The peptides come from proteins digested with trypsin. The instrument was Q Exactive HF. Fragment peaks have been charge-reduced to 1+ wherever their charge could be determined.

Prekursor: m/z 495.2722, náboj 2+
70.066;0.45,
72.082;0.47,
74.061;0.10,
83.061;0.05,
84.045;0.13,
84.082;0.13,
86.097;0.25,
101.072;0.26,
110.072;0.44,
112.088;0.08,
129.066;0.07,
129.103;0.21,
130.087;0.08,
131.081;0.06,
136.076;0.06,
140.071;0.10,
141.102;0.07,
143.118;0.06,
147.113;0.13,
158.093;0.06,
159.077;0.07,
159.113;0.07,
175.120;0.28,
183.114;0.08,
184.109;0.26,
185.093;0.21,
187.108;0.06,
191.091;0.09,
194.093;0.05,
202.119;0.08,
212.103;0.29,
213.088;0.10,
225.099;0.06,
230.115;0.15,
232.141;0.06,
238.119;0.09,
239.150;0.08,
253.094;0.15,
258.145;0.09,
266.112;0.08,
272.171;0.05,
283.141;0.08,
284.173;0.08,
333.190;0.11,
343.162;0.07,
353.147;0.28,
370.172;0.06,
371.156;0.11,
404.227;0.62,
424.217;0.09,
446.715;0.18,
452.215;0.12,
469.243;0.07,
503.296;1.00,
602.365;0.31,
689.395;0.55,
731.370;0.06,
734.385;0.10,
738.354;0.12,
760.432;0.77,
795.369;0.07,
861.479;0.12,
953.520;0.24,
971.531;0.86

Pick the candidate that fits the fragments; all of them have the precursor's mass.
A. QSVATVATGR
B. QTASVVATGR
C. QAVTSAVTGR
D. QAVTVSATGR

B; QTASVVATGR. Totals of matched b and y ions: 6 for A, 10 for B, 5 for C and 5 for D.

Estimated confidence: 0.99
Ions assigned:
ion	m/z
y1	175.120
y2	232.141
y3	333.190
y4	404.227
y5	503.296
y6	602.365
y7	689.395
y8	760.432
y9	861.479
b2	230.115
y1-17	158.093
b2-18	212.103
b2-17	213.088
b3-18	283.141
b4-18	370.172
b4-17	371.156
b5-18	469.243
a1	101.072
a2	202.119
internal AS-28	131.081
internal AS	159.077
internal SV-28	159.113
internal SV	187.108
internal ASV	258.145
imm. V	72.082
imm. T	74.061
imm. Q-17	84.045
imm. R-17	112.088